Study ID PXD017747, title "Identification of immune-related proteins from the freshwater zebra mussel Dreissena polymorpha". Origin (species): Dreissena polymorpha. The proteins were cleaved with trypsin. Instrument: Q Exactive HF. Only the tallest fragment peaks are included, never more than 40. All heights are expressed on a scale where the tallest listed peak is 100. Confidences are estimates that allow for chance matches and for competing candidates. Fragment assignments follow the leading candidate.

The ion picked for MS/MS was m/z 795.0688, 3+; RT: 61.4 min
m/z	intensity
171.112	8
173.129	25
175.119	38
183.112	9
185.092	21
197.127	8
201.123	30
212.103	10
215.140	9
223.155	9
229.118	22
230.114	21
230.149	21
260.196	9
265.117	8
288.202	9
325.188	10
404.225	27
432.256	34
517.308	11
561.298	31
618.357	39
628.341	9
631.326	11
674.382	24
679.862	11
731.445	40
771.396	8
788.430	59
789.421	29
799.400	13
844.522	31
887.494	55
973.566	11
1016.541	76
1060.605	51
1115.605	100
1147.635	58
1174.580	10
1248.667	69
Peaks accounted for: 173.129 (int(SI-CO)); 175.119 (y1); 183.112 (int(SI-H2O)); 185.092 (int(SP)); 201.123 (int(SI)); 229.118 (int(VE)); 230.149 (b2); 432.256 (y4); 561.298 (y5); 674.382 (y6); 771.396 (y7-NH3); 788.430 (y7); 887.494 (y8); 1016.541 (y9); 1115.605 (y10)
Ranked matches:
* TKSPSYEAGM[Oxidation]SIVEVNLETGVR (90%)
PTMs: oxidation on M10
Molecular formula: C101H167N27O37S
Mass error: +4.6 ppm
Explained intensity: 51%
Bonds covered: 9 of 21
Protein match: NTR domain-containing protein (DPMN_172131, A0A9D4E2J1)
Residues: 1459-1480
Organism: Dreissena polymorpha
Residues whose order the peaks leave open: T1-K2, S3-I12, T19-V21